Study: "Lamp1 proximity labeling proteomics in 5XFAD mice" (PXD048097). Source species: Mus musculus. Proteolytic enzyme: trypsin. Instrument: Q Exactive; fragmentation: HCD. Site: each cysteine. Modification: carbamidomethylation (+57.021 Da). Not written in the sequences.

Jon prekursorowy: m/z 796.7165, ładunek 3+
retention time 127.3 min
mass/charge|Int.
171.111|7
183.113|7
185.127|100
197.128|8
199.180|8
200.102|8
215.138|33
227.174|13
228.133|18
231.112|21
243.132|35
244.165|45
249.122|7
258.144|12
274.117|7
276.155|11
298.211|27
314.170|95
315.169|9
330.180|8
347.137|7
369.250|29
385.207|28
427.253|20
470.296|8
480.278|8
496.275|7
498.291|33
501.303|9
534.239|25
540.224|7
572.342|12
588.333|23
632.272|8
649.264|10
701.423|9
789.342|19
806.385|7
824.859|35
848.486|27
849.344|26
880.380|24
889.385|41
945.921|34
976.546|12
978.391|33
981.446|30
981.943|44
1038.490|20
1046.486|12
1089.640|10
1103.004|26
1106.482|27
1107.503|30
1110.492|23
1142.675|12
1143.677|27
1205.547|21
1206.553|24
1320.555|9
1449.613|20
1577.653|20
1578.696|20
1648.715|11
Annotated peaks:
* 276.155 = y2 +EK
* 534.239 = y4 +EE
* 649.264 = y5 +D
* 849.344 = y7 +AE
* 978.391 = y8 +E
* 1106.482 = y9 +K
* 1205.547 = y10 +V
* 1449.613 = y12 +ED
* 789.342 = y14++ +GA
* 1648.715 = y15 +A
* 824.859 = y15++
* 889.385 = y16++ +E
* 945.921 = y17++ +I
* 981.446 = y18++ +A
* 185.127 = b2 +AL
* 314.170 = b3 +E
* 427.253 = b4 +L
* 498.291 = b5 +A
* 258.144 = y2-H2O
* 880.380 = y16-H2O++
* 480.278 = b5-H2O
* 470.296 = a5
* 200.102 = int(AGA)
* 215.138 = int(LE-CO)
* 243.132 = int(LE)
* 298.211 = int(LAI)
* 385.207 = int(AIEA)
* 981.943 = y18++ 13C
* 1206.553 = y10 13C
Proposed sequence: ALELAIEAGAEDVKEAEDEEEK
Confidence in the match: 99%
Formula: C100H162N24O43
Monoisotopic mass: 2387.1228 Da
Error: +2.1 ppm
Intensity explained: 62%
Protein's organism: Mus musculus
Observed mass: 2387.128 Da
Residues whose order the peaks leave open: A1-L2, G9-A10, E11-D12, A16-E17, E21-K22